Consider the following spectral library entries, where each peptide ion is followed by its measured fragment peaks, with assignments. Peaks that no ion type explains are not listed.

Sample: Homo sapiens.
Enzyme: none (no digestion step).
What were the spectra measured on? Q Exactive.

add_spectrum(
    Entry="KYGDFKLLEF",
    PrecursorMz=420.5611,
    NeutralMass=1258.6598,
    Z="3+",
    msms=[
    (101.107, 2, "a1"),
    (120.081, 100, "immonium F"),
    (136.076, 5, "immonium Y"),
    (166.086, 44, "y1"),
    (277.117, 5, "y2-H2O"),
    (336.117, 3, "int. YGD"),
    (417.729, 2, "b7-H2O 2+"),
    (464.213, 3, "b4"),
    (611.282, 4, "b5"),
    (739.374, 4, "b6"),
    (824.465, 2, "a7"),
    (852.457, 4, "b7")
]
)
Certainty: 0.99

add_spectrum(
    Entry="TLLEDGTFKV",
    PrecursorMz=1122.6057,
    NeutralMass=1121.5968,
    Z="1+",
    msms=[
    (84.045, 9, "immonium E-H2O"),
    (84.081, 76, "immonium K-NH3"),
    (86.097, 66, "immonium L/I"),
    (120.081, 51, "immonium F"),
    (187.144, 53, "a2"),
    (215.139, 100, "b2"),
    (227.175, 9, "int. LL"),
    (243.134, 32, "int. LE"),
    (246.181, 62, "y2"),
    (256.092, 14, "int. DGT-H2O"),
    (274.102, 19, "int. DGT"),
    (276.171, 66, "int. FK"),
    (328.223, 28, "b3"),
    (358.162, 26, "int. LED"),
    (393.250, 21, "y3"),
    (457.265, 14, "b4"),
    (494.298, 9, "y4"),
    (533.313, 13, "y5-H2O"),
    (551.316, 44, "y5"),
    (666.345, 26, "y6"),
    (712.352, 21, "b7-H2O"),
    (795.385, 14, "y7"),
    (908.478, 10, "y8")
]
)
Certainty: 0.99

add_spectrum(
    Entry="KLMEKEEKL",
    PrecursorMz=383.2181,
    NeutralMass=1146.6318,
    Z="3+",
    msms=[
    (84.045, 8, "immonium E-H2O"),
    (84.081, 100, "immonium K-NH3"),
    (86.097, 80, "immonium L/I"),
    (102.055, 5, "immonium E"),
    (104.053, 5, "immonium M"),
    (132.102, 9, "y1"),
    (225.159, 4, "b2-NH3"),
    (260.197, 5, "y2"),
    (500.273, 4, "y4-H2O"),
    (515.282, 3, "int. KEEK"),
    (775.422, 3, "y6"),
    (906.449, 4, "y7"),
    (1019.541, 3, "y8")
]
)
Certainty: 0.99